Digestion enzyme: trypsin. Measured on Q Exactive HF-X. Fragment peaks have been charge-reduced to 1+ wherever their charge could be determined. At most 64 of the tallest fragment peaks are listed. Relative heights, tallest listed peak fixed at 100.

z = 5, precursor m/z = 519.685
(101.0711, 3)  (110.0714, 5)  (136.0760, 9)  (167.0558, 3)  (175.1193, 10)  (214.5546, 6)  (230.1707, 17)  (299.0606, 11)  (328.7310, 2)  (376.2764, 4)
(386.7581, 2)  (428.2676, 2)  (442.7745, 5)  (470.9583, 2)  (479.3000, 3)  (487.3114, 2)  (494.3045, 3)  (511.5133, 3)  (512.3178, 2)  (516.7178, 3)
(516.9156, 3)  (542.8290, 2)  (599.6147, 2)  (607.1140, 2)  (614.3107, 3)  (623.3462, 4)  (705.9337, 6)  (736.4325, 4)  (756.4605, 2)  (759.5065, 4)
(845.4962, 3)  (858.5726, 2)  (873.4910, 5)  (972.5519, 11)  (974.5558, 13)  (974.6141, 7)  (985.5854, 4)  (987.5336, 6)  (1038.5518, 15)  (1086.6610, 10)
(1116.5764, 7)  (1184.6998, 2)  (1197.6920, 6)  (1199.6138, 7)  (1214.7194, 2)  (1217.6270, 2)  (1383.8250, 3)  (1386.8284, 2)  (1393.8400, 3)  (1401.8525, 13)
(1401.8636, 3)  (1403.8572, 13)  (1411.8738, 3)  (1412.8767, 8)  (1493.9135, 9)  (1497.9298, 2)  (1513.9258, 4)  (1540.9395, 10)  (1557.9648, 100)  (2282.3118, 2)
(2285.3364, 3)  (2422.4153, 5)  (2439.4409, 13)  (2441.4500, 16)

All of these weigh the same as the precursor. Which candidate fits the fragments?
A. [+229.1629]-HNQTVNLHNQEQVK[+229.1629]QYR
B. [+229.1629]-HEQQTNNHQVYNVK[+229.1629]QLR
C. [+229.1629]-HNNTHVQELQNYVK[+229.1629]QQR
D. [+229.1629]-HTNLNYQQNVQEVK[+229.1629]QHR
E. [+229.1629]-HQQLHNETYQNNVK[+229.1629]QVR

E: [+229.1629]-HQQLHNETYQNNVK[+229.1629]QVR.

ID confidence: 0.99
Fragment assignments: {"whole tag": 230.1707, "y7+": 1086.6610, "y1+": 175.1193, "imm. Y": 136.0760, "b7+": 1116.5764, "b8-H2O+": 1199.6138, "y8-NH3+": 1197.6920, "b6+": 987.5336, "imm. H": 110.0714, "b5+": 873.4910, "b4+": 736.4325, "b3+": 623.3462, "y4+": 759.5065, "a5+": 845.4962, "imm. Q": 101.0711, "b8+": 1217.6270, "y5+": 858.5726, "y8+": 1214.7194}